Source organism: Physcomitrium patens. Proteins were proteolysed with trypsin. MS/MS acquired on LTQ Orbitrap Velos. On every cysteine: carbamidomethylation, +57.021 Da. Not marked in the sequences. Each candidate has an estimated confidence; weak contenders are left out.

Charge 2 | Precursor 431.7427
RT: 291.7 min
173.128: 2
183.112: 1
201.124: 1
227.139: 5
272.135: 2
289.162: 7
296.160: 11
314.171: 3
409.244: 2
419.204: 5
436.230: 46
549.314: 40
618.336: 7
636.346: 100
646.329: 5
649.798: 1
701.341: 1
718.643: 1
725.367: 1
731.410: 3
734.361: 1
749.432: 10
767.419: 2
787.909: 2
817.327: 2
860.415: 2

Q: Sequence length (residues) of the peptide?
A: It contains 8 residues.

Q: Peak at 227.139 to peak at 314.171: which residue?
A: The separation is 87.032, consistent with serine (S) at residue mass 87.032.

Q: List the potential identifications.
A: [Acetyl]-ALSLFGGR, probability 0.99

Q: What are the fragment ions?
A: 173.128 (internal LS-CO); 183.112 (internal LS-H2O); 201.124 (internal LS); 227.139 (b2); 272.135 (y3-NH3); 289.162 (y3); 296.160 (b3-H2O); 314.171 (b3); 409.244 (b4-H2O); 419.204 (y4-NH3); 436.230 (y4); 549.314 (y5); 618.336 (y6-H2O); 636.346 (y6); 749.432 (y7)

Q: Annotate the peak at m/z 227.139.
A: The signal at m/z 227.139 corresponds to b2, namely the first 2 residues (AL), charge 1+.

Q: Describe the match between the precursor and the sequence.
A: Taking 431.7427 as the calculated m/z, the error equals 0.0 ppm.

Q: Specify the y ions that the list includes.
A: y3, y4, y5, y6 and y7.

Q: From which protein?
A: SHSP domain-containing protein (LOC112274521, A9SJI0), residues 2 to 9 (not unique: other genes encoding it, 3).